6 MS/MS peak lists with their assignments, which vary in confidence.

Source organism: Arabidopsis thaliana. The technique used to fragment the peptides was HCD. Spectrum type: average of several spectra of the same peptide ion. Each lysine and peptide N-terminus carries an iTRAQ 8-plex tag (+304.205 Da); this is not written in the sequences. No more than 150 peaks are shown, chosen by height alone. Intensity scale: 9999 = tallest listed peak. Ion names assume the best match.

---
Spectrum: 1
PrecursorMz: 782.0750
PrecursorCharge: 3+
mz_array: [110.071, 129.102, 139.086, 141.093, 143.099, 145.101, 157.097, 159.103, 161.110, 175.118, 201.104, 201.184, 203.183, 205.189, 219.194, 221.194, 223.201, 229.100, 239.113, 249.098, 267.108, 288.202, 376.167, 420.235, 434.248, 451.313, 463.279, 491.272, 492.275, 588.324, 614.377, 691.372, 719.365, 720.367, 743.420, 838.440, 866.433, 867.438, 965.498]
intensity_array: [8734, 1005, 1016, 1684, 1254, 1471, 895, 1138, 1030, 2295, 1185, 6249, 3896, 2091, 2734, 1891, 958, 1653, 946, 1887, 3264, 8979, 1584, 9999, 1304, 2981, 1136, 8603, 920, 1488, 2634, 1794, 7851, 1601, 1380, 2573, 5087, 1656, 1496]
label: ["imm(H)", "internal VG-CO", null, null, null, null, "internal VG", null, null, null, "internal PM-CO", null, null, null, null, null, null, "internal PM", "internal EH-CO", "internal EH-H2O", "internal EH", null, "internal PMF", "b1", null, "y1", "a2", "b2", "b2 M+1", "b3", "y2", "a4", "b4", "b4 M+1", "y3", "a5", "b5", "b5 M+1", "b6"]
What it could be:
1. DAPMFVVGVN(deam)EHEYK (confidence 99%)
Mods: deamidation on N10; Matched intensity: 66%

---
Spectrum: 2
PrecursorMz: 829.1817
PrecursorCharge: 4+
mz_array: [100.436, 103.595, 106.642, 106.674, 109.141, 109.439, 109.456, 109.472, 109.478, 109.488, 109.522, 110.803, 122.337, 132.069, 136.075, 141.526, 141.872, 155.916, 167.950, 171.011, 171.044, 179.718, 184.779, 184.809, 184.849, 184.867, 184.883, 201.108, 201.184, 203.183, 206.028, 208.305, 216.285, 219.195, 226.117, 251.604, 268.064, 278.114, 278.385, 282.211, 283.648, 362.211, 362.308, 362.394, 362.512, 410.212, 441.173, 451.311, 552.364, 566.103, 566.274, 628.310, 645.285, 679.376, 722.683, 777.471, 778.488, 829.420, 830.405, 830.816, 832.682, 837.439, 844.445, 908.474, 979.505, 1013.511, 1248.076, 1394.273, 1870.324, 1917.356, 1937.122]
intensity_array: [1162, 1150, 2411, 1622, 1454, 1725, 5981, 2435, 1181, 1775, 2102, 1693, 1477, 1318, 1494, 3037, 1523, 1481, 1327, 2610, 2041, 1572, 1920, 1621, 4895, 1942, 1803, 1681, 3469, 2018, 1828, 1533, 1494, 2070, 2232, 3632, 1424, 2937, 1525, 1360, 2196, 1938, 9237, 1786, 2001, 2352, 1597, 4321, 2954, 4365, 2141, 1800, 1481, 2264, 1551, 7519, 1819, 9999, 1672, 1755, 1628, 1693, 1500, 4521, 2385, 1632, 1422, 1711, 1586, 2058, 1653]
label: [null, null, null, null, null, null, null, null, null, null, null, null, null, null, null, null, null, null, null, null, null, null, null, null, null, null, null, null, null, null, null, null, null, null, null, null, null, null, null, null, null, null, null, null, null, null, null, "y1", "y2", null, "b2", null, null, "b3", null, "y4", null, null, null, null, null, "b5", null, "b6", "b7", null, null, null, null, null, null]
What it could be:
1. NM(ox)ITGAAQMDGAILVVSGADGPM(ox)PQTK (confidence 90%)
Mods: oxidation on M2 and oxidation on M23; Matched intensity: 16%

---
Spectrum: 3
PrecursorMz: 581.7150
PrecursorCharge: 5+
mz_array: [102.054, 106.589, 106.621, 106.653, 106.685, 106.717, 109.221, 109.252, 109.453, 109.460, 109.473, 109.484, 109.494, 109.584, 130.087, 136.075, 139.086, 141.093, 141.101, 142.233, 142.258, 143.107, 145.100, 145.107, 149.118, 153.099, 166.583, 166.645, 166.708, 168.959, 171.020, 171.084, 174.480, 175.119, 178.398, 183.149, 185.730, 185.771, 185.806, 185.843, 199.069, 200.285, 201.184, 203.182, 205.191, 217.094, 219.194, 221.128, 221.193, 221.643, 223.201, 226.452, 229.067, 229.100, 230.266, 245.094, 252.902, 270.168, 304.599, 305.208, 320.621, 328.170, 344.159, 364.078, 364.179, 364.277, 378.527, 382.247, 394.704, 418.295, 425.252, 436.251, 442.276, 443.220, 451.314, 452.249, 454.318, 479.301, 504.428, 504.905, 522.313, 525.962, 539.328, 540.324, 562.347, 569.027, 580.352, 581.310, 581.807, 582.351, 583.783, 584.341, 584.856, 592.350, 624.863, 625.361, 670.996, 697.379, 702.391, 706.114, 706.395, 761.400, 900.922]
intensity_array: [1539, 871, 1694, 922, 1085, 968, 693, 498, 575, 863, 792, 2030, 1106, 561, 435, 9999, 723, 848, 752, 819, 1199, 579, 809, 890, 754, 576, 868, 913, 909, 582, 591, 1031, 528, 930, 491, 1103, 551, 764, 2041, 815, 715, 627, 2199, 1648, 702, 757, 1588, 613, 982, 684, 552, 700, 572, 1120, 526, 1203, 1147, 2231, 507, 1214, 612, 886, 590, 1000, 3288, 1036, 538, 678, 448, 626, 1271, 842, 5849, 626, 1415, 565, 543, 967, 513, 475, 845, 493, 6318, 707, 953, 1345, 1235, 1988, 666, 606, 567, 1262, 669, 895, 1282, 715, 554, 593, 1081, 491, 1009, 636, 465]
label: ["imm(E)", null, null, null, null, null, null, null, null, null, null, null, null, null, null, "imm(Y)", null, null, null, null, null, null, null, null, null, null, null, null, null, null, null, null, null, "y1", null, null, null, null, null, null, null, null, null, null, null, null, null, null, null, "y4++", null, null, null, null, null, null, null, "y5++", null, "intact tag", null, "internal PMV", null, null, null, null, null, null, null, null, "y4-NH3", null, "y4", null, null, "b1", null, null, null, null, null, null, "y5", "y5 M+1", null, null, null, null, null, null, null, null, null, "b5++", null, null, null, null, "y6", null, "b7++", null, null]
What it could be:
1. M(ox)TPTKPMVVETFSEYPPLGR (confidence 55%)
2. MTPTKPM(ox)VVETFSEYPPLGR (confidence 35%)

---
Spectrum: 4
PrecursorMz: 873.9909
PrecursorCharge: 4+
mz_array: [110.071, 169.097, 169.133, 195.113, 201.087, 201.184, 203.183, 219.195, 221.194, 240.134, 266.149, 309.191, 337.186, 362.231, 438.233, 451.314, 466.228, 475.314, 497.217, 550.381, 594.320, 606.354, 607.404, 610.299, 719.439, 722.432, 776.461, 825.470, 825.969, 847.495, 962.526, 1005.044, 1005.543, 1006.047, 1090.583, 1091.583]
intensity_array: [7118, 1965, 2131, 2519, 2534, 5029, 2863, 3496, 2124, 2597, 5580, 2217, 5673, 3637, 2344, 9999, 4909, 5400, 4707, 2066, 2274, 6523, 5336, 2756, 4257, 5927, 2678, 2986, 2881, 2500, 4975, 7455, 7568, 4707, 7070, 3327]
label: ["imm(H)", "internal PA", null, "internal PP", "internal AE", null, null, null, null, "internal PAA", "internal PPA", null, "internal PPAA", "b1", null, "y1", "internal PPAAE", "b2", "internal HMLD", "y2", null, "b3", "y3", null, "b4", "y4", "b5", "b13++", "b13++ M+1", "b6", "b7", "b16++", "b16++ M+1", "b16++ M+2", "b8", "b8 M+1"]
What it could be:
1. GIMLGADQPVILHMLDIPPAAEALN(deam)GVK (confidence 99%)
Mods: deamidation on N25; Matched intensity: 83%

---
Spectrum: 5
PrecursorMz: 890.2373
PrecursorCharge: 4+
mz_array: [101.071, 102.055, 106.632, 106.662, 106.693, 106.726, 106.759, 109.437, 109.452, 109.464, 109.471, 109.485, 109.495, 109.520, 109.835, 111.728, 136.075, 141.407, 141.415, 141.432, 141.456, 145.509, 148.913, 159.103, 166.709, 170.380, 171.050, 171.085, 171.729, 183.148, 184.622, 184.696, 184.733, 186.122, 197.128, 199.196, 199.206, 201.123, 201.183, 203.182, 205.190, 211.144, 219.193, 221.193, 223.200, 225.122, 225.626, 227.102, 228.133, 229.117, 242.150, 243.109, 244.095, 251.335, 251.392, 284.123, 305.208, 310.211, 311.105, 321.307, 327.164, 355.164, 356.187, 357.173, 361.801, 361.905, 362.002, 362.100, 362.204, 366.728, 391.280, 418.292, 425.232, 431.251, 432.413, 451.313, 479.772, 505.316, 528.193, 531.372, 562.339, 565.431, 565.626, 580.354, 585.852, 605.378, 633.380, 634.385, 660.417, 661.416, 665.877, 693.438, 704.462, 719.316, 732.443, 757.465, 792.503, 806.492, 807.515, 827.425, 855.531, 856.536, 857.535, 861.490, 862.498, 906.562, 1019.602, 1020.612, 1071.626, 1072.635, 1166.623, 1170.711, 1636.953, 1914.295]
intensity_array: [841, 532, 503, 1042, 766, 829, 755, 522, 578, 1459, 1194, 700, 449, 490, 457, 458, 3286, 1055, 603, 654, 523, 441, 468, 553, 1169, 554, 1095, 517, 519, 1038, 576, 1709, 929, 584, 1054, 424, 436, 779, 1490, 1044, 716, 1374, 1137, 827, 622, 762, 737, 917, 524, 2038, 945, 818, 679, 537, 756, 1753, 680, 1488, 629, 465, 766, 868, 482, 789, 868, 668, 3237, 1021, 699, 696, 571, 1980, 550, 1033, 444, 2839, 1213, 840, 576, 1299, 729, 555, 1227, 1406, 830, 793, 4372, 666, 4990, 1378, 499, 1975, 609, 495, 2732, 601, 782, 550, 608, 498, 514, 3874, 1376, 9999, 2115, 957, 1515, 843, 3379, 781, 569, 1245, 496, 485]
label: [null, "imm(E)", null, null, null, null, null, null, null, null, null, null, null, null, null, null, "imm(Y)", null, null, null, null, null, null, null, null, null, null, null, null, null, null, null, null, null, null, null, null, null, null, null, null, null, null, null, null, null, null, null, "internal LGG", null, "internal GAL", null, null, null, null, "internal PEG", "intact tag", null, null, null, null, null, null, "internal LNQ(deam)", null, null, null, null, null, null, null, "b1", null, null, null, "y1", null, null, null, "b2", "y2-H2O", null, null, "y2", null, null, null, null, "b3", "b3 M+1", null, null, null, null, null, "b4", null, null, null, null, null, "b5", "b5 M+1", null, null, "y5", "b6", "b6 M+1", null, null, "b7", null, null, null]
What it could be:
1. LLEPVYM(ox)VEIQ(deam)APEGALGGIYSVLNQ(deam)K (confidence 60%)
2. LLEPVYM(ox)VEIQAPEGALGGIYSVLN(deam)Q(deam)K (confidence 25%)

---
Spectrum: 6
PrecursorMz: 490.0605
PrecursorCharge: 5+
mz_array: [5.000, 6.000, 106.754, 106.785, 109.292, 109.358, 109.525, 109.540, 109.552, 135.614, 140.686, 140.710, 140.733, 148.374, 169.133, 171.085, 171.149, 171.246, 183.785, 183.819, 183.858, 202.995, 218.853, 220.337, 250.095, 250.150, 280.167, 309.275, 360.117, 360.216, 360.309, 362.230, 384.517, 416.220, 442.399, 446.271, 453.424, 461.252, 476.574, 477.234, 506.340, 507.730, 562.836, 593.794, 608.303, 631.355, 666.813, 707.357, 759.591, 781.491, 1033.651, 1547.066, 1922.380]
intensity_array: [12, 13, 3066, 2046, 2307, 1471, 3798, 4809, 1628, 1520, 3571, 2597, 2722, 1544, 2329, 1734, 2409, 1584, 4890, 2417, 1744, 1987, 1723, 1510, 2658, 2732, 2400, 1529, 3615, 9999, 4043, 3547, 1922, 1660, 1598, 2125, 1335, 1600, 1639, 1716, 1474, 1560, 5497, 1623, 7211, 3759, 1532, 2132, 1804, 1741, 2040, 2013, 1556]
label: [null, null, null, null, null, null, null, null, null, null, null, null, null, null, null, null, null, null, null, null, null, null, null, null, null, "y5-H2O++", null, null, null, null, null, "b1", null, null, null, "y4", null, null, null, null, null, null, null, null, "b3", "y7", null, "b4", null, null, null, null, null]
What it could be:
1. GMDVVDMGNPLSVPVGGATLGR (confidence 60%)